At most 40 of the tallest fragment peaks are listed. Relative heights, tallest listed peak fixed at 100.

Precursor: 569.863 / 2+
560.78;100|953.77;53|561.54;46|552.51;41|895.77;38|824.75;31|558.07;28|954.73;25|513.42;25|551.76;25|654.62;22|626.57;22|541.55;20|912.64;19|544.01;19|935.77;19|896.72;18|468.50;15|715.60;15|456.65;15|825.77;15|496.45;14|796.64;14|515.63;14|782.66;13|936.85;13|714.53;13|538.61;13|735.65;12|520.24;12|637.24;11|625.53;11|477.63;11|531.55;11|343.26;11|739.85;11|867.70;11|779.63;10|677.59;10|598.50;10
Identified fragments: y(5)+ 541.55, y(6)+ 654.62, y(8)+ 824.75, y(9)+ 953.77, y(9)++ 477.63, b(6)+ 598.50, b(8)+ 782.66, b(9)+ 895.77, y(9)-H2O+ 935.77, a(9)+ 867.70, b(5)-NH3+ or y(9)-H2O++ 468.50, prec-H2O++ 560.78, y(8)+ M+1 825.77, b(9)+ M+1 896.72, y(9)-H2O+ M+1 936.85, y(9)+ M+1 954.73
Sequence: GKEGLIALLPK, 0.99
Monoisotopic mass: 1137.7121 Da; Observed mass: 1137.711 Da; Order not fixed by the main ion series: G1-K2, G4-L5, A7-L8, P10-K11

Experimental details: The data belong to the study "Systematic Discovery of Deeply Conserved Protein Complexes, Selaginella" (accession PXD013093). The biological material was derived from Selaginella moellendorffii. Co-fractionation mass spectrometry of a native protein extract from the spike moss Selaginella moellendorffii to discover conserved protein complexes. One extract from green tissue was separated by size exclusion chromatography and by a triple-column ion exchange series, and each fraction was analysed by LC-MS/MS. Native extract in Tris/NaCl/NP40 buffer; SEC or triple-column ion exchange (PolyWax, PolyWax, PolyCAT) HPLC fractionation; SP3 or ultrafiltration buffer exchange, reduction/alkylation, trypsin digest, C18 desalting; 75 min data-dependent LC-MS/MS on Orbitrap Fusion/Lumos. Experimental condition: run type: fraction series; material: green tissue; extract: native protein extract, size exclusion chromatography; fraction: SEC fraction 26. Digestion: trypsin. These spectra were measured on Orbitrap Fusion Lumos. Fragments were measured at unit resolution, so match them within 0.5 m/z.